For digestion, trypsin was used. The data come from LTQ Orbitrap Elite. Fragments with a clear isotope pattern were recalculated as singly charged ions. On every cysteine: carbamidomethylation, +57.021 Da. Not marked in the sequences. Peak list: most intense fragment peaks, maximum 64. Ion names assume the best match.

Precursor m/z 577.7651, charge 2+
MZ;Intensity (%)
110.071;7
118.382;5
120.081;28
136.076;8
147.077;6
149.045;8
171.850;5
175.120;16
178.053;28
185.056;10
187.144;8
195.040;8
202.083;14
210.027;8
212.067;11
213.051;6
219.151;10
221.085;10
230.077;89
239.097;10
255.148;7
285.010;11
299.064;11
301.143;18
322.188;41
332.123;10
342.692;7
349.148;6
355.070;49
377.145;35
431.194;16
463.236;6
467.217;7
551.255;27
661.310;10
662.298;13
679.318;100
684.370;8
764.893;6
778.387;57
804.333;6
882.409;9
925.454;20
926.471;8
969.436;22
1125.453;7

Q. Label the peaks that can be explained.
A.
120.081  Imm-F
175.120  y_1
202.083  a_2
212.067  b_2-18
213.051  b_2-17
230.077  b_2
322.188  y_2
349.148  a_3
377.145  b_3
463.236  y_7^2
551.255  y_4
661.310  y_5-18
662.298  y_5-17
679.318  y_5
778.387  y_6
925.454  y_7

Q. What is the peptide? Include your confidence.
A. DNFVQNDFR, probability 99%

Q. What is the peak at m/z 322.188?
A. Identity of m/z 322.188: y_2 - the last 2 residues (FR), charge 1+.